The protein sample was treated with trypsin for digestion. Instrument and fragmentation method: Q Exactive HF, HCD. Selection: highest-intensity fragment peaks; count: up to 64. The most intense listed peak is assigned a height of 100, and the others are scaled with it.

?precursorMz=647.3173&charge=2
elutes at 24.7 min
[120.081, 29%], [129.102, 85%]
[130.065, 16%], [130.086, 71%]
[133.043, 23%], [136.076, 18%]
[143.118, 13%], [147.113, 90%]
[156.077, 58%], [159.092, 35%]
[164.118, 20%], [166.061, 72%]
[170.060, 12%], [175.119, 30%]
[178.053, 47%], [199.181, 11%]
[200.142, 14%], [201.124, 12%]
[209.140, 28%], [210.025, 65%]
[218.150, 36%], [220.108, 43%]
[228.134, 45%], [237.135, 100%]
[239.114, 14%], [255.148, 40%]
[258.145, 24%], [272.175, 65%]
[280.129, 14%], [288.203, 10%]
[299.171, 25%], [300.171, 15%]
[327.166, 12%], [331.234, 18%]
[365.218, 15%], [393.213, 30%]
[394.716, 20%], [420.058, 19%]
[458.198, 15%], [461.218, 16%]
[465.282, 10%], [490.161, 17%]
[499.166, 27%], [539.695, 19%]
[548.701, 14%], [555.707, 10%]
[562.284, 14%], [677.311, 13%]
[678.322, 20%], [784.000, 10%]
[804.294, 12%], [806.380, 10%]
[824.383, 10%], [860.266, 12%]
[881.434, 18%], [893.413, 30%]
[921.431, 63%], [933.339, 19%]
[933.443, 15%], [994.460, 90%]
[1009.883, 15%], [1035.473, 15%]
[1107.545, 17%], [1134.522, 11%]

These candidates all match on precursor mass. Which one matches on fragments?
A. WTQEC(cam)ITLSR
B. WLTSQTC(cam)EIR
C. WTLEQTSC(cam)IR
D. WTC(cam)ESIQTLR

B - WLTSQTC(cam)EIR. Matched fragment ions of the b and y series: 2 for A, 8 for B, 4 for C and 3 for D.

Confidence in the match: 99%
Labelled peaks: 133.043 is immonium C(cam), 159.092 is immonium W, 175.119 is y1, 272.175 is a2, 288.203 is y2, 300.171 is b2, 678.322 is y5, 806.380 is y6, 893.413 is y7, 994.460 is y8, 1107.545 is y9
Probably mixed in: SGINPFDSQEAK [z=2] - 147.113 is y1, 218.150 is y2, 258.145 is b3, 562.284 is y5, 677.311 is y6, 824.383 is y7, 921.431 is y8, 1035.473 is y9